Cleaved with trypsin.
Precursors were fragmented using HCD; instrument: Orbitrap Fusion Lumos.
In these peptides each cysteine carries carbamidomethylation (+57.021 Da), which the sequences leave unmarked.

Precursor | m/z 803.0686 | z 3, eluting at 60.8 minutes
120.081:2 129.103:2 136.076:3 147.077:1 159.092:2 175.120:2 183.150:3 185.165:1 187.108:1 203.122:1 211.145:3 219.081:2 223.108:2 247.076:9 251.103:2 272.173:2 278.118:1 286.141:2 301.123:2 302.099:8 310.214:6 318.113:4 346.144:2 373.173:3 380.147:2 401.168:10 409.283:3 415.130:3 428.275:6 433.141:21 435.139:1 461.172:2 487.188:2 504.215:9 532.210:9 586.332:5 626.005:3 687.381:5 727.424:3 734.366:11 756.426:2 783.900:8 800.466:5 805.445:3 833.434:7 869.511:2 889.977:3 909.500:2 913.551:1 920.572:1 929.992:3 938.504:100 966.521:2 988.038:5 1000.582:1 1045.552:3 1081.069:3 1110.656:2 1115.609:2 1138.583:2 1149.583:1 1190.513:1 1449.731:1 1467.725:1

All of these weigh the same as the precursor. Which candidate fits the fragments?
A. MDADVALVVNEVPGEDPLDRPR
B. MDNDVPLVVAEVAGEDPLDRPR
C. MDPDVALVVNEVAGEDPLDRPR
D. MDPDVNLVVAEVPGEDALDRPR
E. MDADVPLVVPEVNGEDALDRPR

E fits best.

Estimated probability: 99%
Annotated peaks: y1 at 175.120, PL-CO internal at 183.150, PL internal at 211.145, a2 at 219.081, b2 at 247.076, y2 at 272.173, ADV internal at 286.141, DAD internal at 302.099, VPL internal at 310.214, b3 at 318.113, DADV internal at 401.168, VPLV internal at 409.283, b4-H2O at 415.130, y3 at 428.275, b4 at 433.141, a5 at 504.215, b5 at 532.210, y6 at 727.424, y13^2+ at 734.366, y14^2+ at 783.900, y15^2+ at 833.434, y16^2+ at 889.977, y17-NH3^2+ at 929.992, y17^2+ at 938.504, y18^2+ at 988.038, y19^2+ at 1045.552, y20^2+ at 1081.069, y21^2+ at 1138.583, y13 at 1467.725